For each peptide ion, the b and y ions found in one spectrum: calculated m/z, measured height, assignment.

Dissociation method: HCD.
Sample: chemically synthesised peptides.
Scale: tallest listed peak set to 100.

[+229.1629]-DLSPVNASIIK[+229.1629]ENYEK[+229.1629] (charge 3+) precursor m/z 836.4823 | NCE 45
345.197[100] <b(1)>
376.276[23] <y(1)>
458.281[27] <b(2)>
505.318[6] <y(2)>
545.313[40] <b(3)>
634.866[1] <y(6) 2+>
642.366[3] <b(4)>
668.382[5] <y(3)>
741.434[8] <b(5)>
782.425[5] <y(4)>
855.477[7] <b(6)>
911.467[4] <y(5)>
926.514[3] <b(7)>
1013.547[5] <b(8)>
1126.631[1] <b(9)>
1268.725[1] <y(6)>

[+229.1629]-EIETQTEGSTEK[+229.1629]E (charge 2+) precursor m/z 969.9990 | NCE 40
359.213[100] <b(1)>
472.297[31] <b(2)>
505.318[46] <y(2)>
601.339[46] <b(3)>
634.361[11] <y(3)>
702.387[15] <b(4)>
735.409[10] <y(4)>
822.441[6] <y(5)>
830.446[16] <b(5)>
879.462[20] <y(6)>
896.472[3] <b(12) 2+>
931.493[7] <b(6)>
1008.505[6] <y(7)>
1060.536[7] <b(7)>
1109.552[9] <y(8)>
1117.557[4] <b(8)>
1204.589[3] <b(9)>
1237.611[3] <y(9)>
1338.659[3] <y(10)>
1434.680[2] <b(11)>
1467.701[3] <y(11)>

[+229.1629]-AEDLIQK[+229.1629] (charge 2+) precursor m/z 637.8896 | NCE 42
301.207[21] <b(1)>
376.276[46] <y(1)>
430.250[15] <b(2)>
504.334[33] <y(2)>
545.277[100] <b(3)>
617.418[12] <y(3)>
658.361[45] <b(4)>
730.502[15] <y(4)>
771.445[23] <b(5)>
845.529[5] <y(5)>
899.504[10] <b(6)>
974.572[5] <y(6)>

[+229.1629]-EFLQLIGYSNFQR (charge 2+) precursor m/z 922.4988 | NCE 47
175.119[38] <y(1)>
303.178[6] <y(2)>
359.213[100] <b(1)>
450.246[5] <y(3)>
506.281[53] <b(2)>
564.289[3] <y(4)>
619.365[27] <b(3)>
651.321[3] <y(5)>
747.424[34] <b(4)>
814.384[1] <y(6)>
860.508[10] <b(5)>
871.406[3] <y(7)>
973.592[1] <b(6)>
984.490[2] <y(8)>
1030.613[2] <b(7)>
1097.574[2] <y(9)>